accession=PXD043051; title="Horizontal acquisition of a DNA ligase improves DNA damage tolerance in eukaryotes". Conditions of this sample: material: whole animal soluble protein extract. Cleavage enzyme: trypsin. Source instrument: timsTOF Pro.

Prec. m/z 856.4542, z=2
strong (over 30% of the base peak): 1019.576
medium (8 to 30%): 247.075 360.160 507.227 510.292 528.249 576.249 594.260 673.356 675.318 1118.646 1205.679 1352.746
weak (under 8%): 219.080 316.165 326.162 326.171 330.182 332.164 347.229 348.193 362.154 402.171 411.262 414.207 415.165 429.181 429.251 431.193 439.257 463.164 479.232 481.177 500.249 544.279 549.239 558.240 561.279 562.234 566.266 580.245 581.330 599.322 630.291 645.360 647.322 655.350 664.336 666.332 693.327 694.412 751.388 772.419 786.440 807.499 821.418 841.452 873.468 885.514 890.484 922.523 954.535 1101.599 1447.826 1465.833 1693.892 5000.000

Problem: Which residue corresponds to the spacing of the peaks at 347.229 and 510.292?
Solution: The gap equals 163.063 and corresponds to tyrosine (Y), which has a residue mass of 163.063.

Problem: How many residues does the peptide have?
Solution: Length: 15 residues.

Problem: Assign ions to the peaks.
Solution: 1019.58 = y9, 360.16 = b3, 1205.68 = y11, 576.25 = b5-H2O, 1352.75 = y12, 675.32 = b6-H2O, 1118.65 = y10, 510.29 = y4, 507.23 = b4, 247.08 = b2, 594.26 = b5, 673.36 = int. PDLIAY, 581.33 = y5, 219.08 = a2, 693.33 = b6, 330.18 = int. IFS-H2O, 694.41 = y6, 807.50 = y7, 922.52 = y8, 348.19 = int. IFS, 332.16 = a3, 1465.83 = y13, 566.27 = a5, 1447.83 = y13-H2O, 347.23 = y3, 326.17 = int. PDL, 439.26 = int. PDLI, 479.23 = a4

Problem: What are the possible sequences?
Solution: DMIFSVPDLIAYISK - 99%

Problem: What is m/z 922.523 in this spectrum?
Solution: At m/z 922.523: y8, corresponding to the last 8 residues (DLIAYISK), charge 1+.

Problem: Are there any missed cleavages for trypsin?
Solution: Count: 0.